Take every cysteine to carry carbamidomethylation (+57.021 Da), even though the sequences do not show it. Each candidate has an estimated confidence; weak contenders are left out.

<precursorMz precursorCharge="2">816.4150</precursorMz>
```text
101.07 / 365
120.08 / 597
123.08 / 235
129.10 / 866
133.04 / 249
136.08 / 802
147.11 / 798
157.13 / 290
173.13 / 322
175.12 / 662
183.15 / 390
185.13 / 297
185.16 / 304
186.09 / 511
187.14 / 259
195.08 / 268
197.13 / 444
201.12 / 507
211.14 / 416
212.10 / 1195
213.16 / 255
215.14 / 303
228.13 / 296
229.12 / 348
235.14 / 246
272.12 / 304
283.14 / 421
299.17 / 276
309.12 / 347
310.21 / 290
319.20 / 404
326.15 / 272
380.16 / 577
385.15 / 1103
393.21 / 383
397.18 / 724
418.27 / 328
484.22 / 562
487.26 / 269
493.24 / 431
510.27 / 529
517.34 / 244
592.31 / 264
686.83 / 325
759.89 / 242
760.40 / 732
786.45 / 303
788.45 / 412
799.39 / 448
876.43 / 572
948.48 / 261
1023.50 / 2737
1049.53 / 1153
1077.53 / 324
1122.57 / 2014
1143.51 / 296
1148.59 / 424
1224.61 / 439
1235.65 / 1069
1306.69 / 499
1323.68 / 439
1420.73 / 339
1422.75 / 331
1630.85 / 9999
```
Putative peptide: NPNALVFDEDVVATK (firm, 99%)
Cleavages seen: 10 of 14; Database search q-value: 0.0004; Precursor neutral mass: 1630.815 Da; Order taken from the database: N1-P2, D8-D10, A13-T14
Peak annotations:
```text
101.07 / 365 ?
120.08 / 597 imm. F
123.08 / 235 ?
129.10 / 866 y1-H2O
133.04 / 249 ?
136.08 / 802 ?
147.11 / 798 y1
157.13 / 290 ?
173.13 / 322 ?
175.12 / 662 ?
183.15 / 390 ?
185.13 / 297 ?
185.16 / 304 ?
186.09 / 511 ?
187.14 / 259 ?
195.08 / 268 b2-NH3
197.13 / 444 ?
201.12 / 507 ?
211.14 / 416 ?
212.10 / 1195 b2
213.16 / 255 ?
215.14 / 303 ?
228.13 / 296 ?
229.12 / 348 ?
235.14 / 246 ?
272.12 / 304 ?
283.14 / 421 int. PNA
299.17 / 276 int. NAL
309.12 / 347 b3-NH3
310.21 / 290 ?
319.20 / 404 y3
326.15 / 272 b3
380.16 / 577 b4-NH3
385.15 / 1103 ?
393.21 / 383 ?
397.18 / 724 b4
418.27 / 328 y4
484.22 / 562 ?
487.26 / 269 ?
493.24 / 431 b5-NH3
510.27 / 529 b5
517.34 / 244 y5
592.31 / 264 b6-NH3
686.83 / 325 ?
759.89 / 242 ?
760.40 / 732 ?
786.45 / 303 ?
788.45 / 412 ?
799.39 / 448 ?
876.43 / 572 y8
948.48 / 261 ?
1023.50 / 2737 y9
1049.53 / 1153 ?
1077.53 / 324 ?
1122.57 / 2014 y10
1143.51 / 296 ?
1148.59 / 424 ?
1224.61 / 439 ?
1235.65 / 1069 y11
1306.69 / 499 y12
1323.68 / 439 ?
1420.73 / 339 y13
1422.75 / 331 ?
1630.85 / 9999 ?
```

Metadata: Species sampled: Nicotiana benthamiana. Formaldehyde-fixed leaves; FANS then FAPS of CoilinA-GFP particles, ultracentrifugation; or TurboID biotin labelling with streptavidin enrichment. SDS-PAGE in-gel digestion, C18 StageTips; nanoLC-MS/MS on Exploris 480 (top20 HCD) or Q Exactive HF (top7). Conditions of this sample: material: leaf nuclear fractions and isolated Cajal bodies; extract: fluorescence-activated sorted nuclei and particles, crosslink reversed; method: label-free, Orbitrap Exploris 480, top20 HCD; pooled peak list. Digestion enzyme: trypsin. Note that fragments of known charge are reported as if singly charged.